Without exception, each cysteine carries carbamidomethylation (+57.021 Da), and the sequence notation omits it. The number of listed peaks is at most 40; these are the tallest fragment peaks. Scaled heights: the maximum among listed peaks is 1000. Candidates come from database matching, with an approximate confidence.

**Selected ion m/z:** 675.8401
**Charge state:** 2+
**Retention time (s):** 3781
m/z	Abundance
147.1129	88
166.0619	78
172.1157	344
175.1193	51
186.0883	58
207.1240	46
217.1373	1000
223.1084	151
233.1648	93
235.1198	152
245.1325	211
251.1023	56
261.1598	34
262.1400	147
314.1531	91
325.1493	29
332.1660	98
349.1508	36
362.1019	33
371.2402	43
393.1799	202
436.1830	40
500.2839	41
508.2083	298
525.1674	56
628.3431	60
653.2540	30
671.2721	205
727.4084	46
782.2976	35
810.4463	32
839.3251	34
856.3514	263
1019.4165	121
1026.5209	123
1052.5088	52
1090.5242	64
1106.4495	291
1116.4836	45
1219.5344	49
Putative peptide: LFSEM(+15.99)VQEPVR (0.90)
Elemental formula: C59H95N15O19S
Error: +0.5 ppm
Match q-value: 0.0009
Protein match: Chitinase-related protein 1 (BmChiR1, Q9BLI6)
Taxon: Bombyx mori
Ions assigned:
175.12	y1 +R
371.24	y3 +PV
500.28	y4 +E
628.34	y5 +Q
727.41	y6 +V
1090.52	y9 +SEM(+15.99)
261.16	b2 +LF
810.45	y7-CH4SO
1026.52	y9-CH4SO
233.16	a2

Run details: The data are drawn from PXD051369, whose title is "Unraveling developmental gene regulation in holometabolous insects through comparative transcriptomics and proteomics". Taxon: Bombyx mori. The proteins were cleaved with trypsin. Fragmentation by HCD; spectra measured on Orbitrap Exploris 480.